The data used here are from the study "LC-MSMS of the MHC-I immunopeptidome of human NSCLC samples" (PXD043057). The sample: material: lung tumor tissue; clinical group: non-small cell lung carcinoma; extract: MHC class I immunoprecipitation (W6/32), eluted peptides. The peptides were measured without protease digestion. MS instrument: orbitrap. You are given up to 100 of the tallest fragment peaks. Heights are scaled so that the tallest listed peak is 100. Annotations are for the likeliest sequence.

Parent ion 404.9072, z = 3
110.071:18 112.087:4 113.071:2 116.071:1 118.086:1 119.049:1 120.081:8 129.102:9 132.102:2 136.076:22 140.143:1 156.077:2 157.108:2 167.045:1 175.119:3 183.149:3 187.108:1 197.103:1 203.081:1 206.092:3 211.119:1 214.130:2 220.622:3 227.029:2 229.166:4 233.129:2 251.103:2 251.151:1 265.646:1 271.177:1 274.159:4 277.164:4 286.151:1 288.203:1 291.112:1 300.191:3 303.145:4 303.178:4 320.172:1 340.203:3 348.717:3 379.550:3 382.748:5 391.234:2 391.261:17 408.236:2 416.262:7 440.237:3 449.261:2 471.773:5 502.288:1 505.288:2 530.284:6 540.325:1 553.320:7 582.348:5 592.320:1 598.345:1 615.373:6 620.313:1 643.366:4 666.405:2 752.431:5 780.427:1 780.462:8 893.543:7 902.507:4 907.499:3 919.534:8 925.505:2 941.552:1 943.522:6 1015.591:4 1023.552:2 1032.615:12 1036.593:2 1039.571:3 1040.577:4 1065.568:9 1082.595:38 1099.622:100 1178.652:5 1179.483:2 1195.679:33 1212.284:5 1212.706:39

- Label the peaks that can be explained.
  132.102 = y1; 288.203 = y2; 416.262 = y3; 553.320 = y4; 277.164 = y4++; 666.405 = y5; 893.543 = y7; 320.172 = b2; 274.159 = b4++; 925.505 = b7; 271.177 = y2-NH3; 1032.615 = y8-NH3; 303.145 = b2-NH3; 530.284 = b4-NH3; 265.646 = b4-NH3++; 643.366 = b5-NH3; 780.427 = b6-NH3; 907.499 = b7-H2O; 1212.706 = precursor; 110.071 = imm(H); 112.087 = imm(R-NH3); 136.076 = imm(Y)

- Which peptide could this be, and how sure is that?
  YRARLHQRL, probability 99%

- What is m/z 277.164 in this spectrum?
  The peak at m/z 277.164 is the ion y4++, which here means the last 4 residues (HQRL), charge 2+.

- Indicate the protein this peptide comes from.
  Disintegrin and metalloproteinase domain-containing protein 15 (ADAM15, Q13444), residues 717 to 725.

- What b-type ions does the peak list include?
  b2, b4 and b7.